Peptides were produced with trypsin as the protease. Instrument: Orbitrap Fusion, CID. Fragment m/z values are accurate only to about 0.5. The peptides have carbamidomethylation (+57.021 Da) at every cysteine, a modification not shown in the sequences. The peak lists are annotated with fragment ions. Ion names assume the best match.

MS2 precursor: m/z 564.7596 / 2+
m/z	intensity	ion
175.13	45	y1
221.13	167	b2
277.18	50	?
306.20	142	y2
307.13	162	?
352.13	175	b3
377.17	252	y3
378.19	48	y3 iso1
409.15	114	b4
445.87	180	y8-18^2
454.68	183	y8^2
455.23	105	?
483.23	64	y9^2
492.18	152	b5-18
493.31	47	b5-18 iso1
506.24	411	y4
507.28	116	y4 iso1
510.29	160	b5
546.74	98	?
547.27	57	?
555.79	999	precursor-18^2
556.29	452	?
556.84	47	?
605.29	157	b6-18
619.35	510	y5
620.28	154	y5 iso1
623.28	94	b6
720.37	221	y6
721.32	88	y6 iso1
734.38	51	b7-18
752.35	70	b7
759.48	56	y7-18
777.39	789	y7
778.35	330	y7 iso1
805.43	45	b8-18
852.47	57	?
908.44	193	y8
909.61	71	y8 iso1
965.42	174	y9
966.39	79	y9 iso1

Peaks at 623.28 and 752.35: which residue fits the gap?
The residue matching the gap of 129.07 is glutamate (E), residue mass 129.04.

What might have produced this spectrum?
{"YGMGTLEAMR": "secure"}

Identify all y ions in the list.
y1, y2, y3, y4, y5, y6, y7, y8 and y9.

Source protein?
ADP,ATP carrier protein (AB1Y20_022401, A0AB34JJH5), residues 114 to 123.

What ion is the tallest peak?
The peak at m/z 555.79 is assigned to precursor-18^2, which represents the whole peptide after loss of water.